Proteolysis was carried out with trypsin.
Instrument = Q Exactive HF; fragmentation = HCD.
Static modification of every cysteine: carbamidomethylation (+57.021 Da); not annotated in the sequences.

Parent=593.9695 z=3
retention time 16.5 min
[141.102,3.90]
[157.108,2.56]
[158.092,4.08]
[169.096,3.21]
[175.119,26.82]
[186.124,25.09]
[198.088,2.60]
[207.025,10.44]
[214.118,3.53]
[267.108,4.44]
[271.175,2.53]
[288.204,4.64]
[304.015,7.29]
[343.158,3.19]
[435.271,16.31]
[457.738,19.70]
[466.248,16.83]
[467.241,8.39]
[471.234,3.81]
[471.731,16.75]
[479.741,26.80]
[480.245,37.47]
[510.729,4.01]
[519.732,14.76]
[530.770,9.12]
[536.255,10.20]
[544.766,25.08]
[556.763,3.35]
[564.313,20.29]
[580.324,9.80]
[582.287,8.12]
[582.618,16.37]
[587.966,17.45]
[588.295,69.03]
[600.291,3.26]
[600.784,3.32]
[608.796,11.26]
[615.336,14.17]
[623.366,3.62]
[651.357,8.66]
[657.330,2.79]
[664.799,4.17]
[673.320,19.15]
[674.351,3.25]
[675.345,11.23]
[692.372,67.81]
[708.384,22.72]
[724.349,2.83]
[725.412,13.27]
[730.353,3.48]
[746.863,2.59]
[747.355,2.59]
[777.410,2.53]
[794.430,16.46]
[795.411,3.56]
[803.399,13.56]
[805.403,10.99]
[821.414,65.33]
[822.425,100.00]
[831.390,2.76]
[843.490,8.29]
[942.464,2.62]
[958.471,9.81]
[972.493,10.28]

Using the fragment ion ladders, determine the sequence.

The neutral mass calculated from the precursor m/z 593.9695 and charge 3+ is 1778.887 Da.

y ladder as read from the C-terminus, with water plus a proton (19.018) as the base:
y1 175.119: +156.101 = R
y2 288.204: +113.085 = L/I
y3 435.271: +147.067 = F
y4 564.313: +129.042 = E
y5 692.372: +128.059 = Q
y6 821.414: +129.042 = E
y7 958.471: +137.057 = H
Taking the last y ion from MH+ leaves 821.42 = a stretch of undetermined residues

b series | from N-terminus | start H+ (1.007):
b 467.241: +466.234 = a stretch of undetermined residues
b 580.324: +113.083 = L/I
b 651.357: +71.033 = A
b 708.384: +57.027 = G
b 822.425: +114.041 = N

Sequence with mass gaps: <466.234>LAGNHEQEFLR. Any L could be I.

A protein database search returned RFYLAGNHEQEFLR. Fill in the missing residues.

466.234 Da is RFY, whose residues add up to 466.233.
Its calculated mass is 1778.885 Da, and the precursor gives 1778.887.

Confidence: 0.99
Marked peaks: 175.119 (y1), 288.204 (y2), 435.271 (y3), 564.313 (y4), 692.372 (y5), 821.414 (y6), 958.471 (y7), 479.741 (y7++), 600.784 (y10++), 657.330 (y11++), 467.241 (b3), 580.324 (b4), 651.357 (b5), 708.384 (b6), 822.425 (b7), 480.245 (b8++), 544.766 (b9++), 608.796 (b10++), 673.320 (b11++), 803.399 (b13++), 157.108 (y1-H2O), 158.092 (y1-NH3), 271.175 (y2-NH3), 675.345 (y5-NH3), 556.763 (y9-NH3++), 730.353 (y12-NH3++), 805.403 (b7-NH3), 942.464 (b8-NH3), 471.234 (b8-H2O++), 471.731 (b8-NH3++), 536.255 (b9-NH3++), 664.799 (b11-NH3++), 623.366 (a5), 794.430 (a7), 587.966 (prec-H2O+++), 588.295 (prec-NH3+++), 267.108 (internal HE)